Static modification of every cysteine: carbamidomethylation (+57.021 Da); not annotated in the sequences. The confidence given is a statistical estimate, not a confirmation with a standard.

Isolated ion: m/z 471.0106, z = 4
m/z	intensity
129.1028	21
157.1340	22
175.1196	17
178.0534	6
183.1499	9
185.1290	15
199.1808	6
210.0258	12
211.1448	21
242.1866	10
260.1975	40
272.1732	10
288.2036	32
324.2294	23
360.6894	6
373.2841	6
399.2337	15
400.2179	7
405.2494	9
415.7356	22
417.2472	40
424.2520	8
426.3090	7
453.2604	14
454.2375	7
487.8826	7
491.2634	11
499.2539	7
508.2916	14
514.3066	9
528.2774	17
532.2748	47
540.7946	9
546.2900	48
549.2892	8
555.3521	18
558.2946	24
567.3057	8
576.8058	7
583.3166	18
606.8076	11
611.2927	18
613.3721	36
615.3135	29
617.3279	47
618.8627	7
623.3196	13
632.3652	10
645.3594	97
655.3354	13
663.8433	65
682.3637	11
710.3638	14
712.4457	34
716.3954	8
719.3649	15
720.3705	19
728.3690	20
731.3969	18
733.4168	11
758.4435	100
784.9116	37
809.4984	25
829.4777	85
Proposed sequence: AIKLEPNNREVAEELR
Chance of being right: 99%
Theoretical neutral mass: 1880.0116 Da
Error: +0.9 ppm
Backbone bonds with an ion: 12 of 15
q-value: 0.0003
Protein's organism: Chlamydomonas reinhardtii
Precursor neutral mass: 1880.013 Da
Order not fixed by the main ion series: A1-I2, N8-E10
What each peak is: 157.1340 [a2], 175.1196 [y1], 185.1290 [b2], 288.2036 [y2], 399.2337 [y3-18], 400.2179 [y3-17], 417.2472 [y3], 426.3090 [b4], 528.2774 [y4-18], 546.2900 [y4], 549.2892 [y9-18^2], 555.3521 [b5], 558.2946 [y9^2], 583.3166 [b10^2], 606.8076 [y10-17^2], 611.2927 [int(PNNRE)], 615.3135 [y10^2], 617.3279 [y5], 655.3354 [y11-17^2], 663.8433 [y11^2], 710.3638 [int(PNNREV)], 716.3954 [y6], 719.3649 [y12-18^2], 728.3690 [y12^2], 784.9116 [y13^2]
Probably mixed in: LAILDQAAK, 2+, precursor 471.79. Ions: 532.2748 [y5], 645.3594 [y6], 758.4435 [y7], 829.4777 [y8]

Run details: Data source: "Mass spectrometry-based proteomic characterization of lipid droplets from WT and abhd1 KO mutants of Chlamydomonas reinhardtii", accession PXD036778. In terms of species, the sample is from Chlamydomonas reinhardtii. Experimental condition: material: isolated lipid droplets; treatment: nitrogen starvation; genotype: abhd1-1 knockout. Enzymatic digestion was performed using trypsin. Tandem mass spectra were obtained on Q Exactive HF.